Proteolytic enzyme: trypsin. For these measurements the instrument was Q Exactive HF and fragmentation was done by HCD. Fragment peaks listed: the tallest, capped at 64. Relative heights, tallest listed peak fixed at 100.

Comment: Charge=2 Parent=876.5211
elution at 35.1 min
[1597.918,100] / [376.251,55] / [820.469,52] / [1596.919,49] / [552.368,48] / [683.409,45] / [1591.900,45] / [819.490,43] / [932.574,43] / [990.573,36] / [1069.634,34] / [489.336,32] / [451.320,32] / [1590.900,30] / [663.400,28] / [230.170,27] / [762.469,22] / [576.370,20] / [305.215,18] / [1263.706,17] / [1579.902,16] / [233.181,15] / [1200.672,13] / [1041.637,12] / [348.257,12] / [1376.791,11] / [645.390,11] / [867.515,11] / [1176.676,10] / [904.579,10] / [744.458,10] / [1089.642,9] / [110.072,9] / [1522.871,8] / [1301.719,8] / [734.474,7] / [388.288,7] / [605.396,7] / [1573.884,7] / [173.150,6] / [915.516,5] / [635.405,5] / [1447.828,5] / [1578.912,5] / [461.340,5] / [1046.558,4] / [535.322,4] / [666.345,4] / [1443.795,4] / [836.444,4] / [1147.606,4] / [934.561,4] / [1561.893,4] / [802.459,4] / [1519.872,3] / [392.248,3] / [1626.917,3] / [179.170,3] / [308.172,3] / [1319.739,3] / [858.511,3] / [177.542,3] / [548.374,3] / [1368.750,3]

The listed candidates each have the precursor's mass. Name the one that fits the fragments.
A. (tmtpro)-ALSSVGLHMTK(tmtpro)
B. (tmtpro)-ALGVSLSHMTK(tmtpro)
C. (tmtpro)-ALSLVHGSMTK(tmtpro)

It is A, (tmtpro)-ALSSVGLHMTK(tmtpro). Ion matches (b and y): 20 for A, 13 for B and 13 for C.

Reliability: 99%
Marked peaks: 451.320 [y1 +K(tmtpro)], 552.368 [y2 +T], 683.409 [y3 +M], 820.469 [y4 +H], 990.573 [y6 +GL], 1089.642 [y7 +V], 1176.676 [y8 +S], 1263.706 [y9 +S], 1376.791 [y10 +L], 376.251 [b1 +(tmtpro)-A], 489.336 [b2 +L], 576.370 [b3 +S], 663.400 [b4 +S], 762.469 [b5 +V], 819.490 [b6 +G], 932.574 [b7 +L], 1069.634 [b8 +H], 535.322 [b8^2], 1200.672 [b9 +M], 1301.719 [b10 +T], 802.459 [y4-H2O], 645.390 [b4-H2O], 744.458 [b5-H2O], 348.257 [a1], 461.340 [a2], 548.374 [a3], 635.405 [a4], 734.474 [a5], 904.579 [a7], 1041.637 [a8], 867.515 [prec-H2O^2], 308.172 [internal GLH], 110.072 [imm. H], 305.215 [intact tag]